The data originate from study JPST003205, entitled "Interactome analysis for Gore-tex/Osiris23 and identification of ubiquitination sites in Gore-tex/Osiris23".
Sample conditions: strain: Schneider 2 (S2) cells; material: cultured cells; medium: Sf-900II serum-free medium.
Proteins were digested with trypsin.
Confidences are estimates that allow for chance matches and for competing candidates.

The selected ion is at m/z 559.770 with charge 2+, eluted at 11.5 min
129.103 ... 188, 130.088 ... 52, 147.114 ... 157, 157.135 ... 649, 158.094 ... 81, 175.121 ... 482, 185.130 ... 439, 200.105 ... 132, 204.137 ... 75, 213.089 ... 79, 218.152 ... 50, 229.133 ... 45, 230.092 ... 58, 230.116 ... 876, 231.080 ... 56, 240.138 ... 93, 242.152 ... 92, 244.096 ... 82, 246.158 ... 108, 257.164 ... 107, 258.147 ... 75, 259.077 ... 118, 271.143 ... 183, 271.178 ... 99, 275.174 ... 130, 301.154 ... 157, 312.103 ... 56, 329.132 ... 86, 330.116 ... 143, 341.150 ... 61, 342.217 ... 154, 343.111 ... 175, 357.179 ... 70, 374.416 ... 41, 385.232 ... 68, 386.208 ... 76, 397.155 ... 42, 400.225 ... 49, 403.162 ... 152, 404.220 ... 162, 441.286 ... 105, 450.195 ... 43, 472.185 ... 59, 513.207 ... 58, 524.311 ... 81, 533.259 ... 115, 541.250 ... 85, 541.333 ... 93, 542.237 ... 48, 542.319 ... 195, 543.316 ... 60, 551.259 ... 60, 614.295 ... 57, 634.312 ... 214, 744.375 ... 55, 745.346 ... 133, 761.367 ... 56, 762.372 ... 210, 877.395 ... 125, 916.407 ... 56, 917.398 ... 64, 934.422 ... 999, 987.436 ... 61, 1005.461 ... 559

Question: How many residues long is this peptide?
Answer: 10 residues in total.

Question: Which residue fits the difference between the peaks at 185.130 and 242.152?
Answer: The peaks are 57.022 apart, matching glycine (G) with residue mass 57.021.

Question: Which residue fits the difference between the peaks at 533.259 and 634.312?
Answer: They sit 101.053 apart, and that matches threonine (T) (residue mass 101.048).

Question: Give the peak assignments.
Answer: 147.114 -> y(1); 275.174 -> y(2); 404.220 -> y(3); 533.259 -> y(4); 634.312 -> y(5); 762.372 -> y(6); 877.395 -> y(7); 934.422 -> y(8); 1005.461 -> y(9); 185.130 -> b(2); 242.152 -> b(3); 357.179 -> b(4); 129.103 -> y(1)-H2O; 130.088 -> y(1)-NH3; 257.164 -> y(2)-H2O; 258.147 -> y(2)-NH3; 386.208 -> y(3)-H2O; 745.346 -> y(6)-NH3; 916.407 -> y(8)-H2O; 917.398 -> y(8)-NH3; 987.436 -> y(9)-H2O; 157.135 -> a(2); 551.259 -> precursor-NH3++; 230.116 -> internal-QT; 244.096 -> internal-DQ

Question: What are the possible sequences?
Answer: LAGDQTEEQK
Match probability: 0.99

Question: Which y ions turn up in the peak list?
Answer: y1, y2, y3, y4, y5, y6, y7, y8 and y9.

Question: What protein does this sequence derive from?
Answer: Coatomer subunit beta (betaCOP, P45437), residues 492 to 501.

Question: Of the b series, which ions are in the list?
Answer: b2, b3 and b4.